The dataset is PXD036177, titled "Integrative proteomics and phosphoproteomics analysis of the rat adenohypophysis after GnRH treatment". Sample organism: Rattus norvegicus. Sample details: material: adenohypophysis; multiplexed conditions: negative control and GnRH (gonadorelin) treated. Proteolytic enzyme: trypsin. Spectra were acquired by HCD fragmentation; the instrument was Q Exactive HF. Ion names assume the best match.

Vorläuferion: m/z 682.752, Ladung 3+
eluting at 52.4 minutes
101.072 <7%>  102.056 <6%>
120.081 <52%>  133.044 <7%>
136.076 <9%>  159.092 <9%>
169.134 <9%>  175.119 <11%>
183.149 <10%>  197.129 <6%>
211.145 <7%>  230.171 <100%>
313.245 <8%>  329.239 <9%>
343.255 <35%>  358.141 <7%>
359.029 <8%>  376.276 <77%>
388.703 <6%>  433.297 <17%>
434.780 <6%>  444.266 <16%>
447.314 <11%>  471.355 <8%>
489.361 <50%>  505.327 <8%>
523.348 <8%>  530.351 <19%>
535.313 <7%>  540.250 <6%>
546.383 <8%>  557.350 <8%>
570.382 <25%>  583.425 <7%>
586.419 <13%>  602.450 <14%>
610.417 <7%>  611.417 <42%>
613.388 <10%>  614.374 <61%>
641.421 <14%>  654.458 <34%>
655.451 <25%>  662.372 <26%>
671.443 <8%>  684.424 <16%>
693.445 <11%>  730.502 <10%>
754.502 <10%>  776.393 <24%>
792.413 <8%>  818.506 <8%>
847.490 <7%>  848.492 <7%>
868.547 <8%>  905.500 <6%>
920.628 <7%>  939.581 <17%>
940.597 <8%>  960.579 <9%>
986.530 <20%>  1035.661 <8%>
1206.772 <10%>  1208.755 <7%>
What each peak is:
- imm(Q), 101.072
- imm(E), 102.056
- imm(F), 120.081
- tag ion, 230.171
- b1, 343.255
- y1, 376.276
- a3, 471.355
- y2, 489.361
- b4, 570.382
- y3, 602.450
- b5, 641.421
- y4, 730.502
- b6, 754.502
- b8, 868.547
- b9, 939.581
Peptide call: [+229.1629]-IGVAAIGGAFTEQILK[+229.1629] (confidence 99%)
Modifications: a TMT 6/10/11-plex tag on the N-terminus and a TMT 6/10/11-plex tag on K16
Chemical formula: C89[13C]8H162N20[15N]2O25
Explained intensity: 41%
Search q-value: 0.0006
Observed mass: 2045.234 Da
Cleavage: one end was not made by the enzyme